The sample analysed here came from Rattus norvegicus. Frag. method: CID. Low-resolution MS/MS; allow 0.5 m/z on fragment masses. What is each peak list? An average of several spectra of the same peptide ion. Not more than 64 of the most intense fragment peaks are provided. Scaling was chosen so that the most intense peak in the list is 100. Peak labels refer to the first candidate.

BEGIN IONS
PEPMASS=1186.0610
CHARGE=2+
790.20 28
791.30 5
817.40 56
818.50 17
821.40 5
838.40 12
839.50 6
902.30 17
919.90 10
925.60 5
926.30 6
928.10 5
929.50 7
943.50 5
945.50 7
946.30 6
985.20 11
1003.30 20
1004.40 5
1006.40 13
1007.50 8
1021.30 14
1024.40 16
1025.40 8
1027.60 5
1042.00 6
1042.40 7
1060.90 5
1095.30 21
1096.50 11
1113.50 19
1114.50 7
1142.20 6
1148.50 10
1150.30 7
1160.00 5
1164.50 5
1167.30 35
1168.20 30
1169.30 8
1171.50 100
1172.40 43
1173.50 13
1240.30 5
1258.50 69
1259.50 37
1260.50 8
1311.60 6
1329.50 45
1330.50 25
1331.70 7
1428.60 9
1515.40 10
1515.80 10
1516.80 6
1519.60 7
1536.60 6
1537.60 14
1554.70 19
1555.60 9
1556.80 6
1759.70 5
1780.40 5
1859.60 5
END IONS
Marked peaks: y7 (817.40), y8 (945.50), y10 (1171.50), y11 (1258.50), y12 (1329.50), y13 (1428.60), y14 (1515.80), b9 (943.50), b10 (1042.40), b11 (1113.50), b15 (1554.70), y12-H2O (1311.60), b8-H2O (838.40), b9-NH3 (926.30), b10-H2O (1024.40), b15-H2O (1536.60), b15-NH3 (1537.60), y7 iso1 (818.50), b11 iso1 (1114.50), y10 iso1 (1172.40), y11 iso1 (1259.50), y12 iso1 (1330.50), y14 iso1 (1516.80), b15 iso1 (1555.60)
Sequence: EGVILTNESVASPEQPEEEDAK (prob. 90%)
Formula: C99H159N25O42 | Monoisotopic mass: 2370.1074 Da | Matched intensity: 58%